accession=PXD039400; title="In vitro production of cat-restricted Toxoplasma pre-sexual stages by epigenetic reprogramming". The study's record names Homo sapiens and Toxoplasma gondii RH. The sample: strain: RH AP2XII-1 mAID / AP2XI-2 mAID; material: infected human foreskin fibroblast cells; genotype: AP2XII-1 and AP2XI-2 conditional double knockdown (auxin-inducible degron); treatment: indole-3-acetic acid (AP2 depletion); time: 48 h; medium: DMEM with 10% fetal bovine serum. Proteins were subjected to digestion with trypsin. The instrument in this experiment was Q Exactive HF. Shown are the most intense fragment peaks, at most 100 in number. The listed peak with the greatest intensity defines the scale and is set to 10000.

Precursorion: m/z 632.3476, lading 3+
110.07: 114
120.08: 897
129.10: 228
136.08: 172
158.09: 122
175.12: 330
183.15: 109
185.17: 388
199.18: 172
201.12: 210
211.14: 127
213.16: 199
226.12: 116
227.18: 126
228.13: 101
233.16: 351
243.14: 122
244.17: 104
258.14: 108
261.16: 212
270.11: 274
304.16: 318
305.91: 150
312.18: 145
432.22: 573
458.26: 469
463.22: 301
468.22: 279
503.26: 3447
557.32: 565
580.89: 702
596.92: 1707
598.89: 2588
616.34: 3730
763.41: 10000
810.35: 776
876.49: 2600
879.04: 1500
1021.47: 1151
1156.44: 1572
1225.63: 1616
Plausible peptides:
* LVTSGVLSDFIFLAQER, probability 99%
Elemental formula: C87H139N21O26; Calculated monoisotopic mass: 1894.0200 Da; Precursor error: +0.5 ppm; Intensity explained: 68%; Bonds covered: 11 of 16; Species: Toxoplasma gondii
Peak identities: 120.08 -> immonium F, 158.09 -> y1-NH3, 175.12 -> y1, 185.17 -> a2, 201.12 -> int. VT, 213.16 -> b2, 233.16 -> int. FI-CO, 261.16 -> int. FI, 304.16 -> y2, 432.22 -> y3, 458.26 -> b5, 463.22 -> int. LSDF, 503.26 -> y4, 557.32 -> b6, 616.34 -> y5, 763.41 -> y6, 876.49 -> y7, 1225.63 -> y10